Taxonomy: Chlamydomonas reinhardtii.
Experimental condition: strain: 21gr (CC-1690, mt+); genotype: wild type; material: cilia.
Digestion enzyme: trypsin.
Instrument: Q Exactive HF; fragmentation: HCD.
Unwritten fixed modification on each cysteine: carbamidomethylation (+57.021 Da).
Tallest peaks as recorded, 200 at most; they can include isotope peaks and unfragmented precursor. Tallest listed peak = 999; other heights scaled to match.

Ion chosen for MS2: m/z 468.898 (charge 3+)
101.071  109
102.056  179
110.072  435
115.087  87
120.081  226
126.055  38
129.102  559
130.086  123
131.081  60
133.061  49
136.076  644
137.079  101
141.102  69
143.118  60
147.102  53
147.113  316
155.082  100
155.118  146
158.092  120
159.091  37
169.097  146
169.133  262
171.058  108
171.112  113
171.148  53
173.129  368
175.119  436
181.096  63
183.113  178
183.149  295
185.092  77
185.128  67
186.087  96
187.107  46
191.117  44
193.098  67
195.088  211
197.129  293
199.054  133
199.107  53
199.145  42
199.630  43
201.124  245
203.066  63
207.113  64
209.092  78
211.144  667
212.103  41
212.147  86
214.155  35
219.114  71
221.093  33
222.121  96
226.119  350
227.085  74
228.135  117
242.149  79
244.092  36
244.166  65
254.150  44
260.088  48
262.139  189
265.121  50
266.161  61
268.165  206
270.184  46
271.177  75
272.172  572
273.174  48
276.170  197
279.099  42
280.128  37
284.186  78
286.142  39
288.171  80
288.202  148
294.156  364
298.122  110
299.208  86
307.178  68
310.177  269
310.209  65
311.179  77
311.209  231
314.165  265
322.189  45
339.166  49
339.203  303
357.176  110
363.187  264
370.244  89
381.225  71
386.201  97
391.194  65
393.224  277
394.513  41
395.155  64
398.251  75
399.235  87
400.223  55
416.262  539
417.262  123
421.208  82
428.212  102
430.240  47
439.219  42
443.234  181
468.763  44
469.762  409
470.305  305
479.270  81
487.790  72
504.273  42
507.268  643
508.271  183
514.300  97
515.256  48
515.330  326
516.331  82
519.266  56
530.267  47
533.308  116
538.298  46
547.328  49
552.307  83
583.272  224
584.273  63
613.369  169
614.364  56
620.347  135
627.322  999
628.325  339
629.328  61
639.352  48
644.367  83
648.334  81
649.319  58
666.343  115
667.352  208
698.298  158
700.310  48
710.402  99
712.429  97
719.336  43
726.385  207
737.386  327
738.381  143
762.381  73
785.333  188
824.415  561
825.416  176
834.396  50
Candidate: HGVVNLSDGYTDK
Probability correct: 0.99
Modified residues: none
Molecular formula: C60H93N17O22
Calculated monoisotopic mass: 1403.6681 Da
Stretches of unproven order: H1-G2, G9-Y10
Fragment matches: 147.113 y1, 262.139 y2, 363.187 y3, 583.272 y5, 698.298 y6, 785.333 y7, 195.088 b2, 294.156 b3, 393.224 b4, 507.268 b5, 620.347 b6, 129.102 y1-H2O, 130.086 y1-NH3, 266.161 a3, 479.270 a5, 260.088 internal SDG, 110.072 imm. H, 136.076 imm. Y, 137.079 imm. Y isotope, 508.271 b5 isotope, 584.273 y5 isotope
Probable co-eluting peptide: KVAAYDNEVQLR [z=3] - 175.119 y1, 288.202 y2, 299.208 b3, 370.244 b4, 416.262 y3, 515.330 y4, 533.308 b5, 648.334 b6, 762.381 b7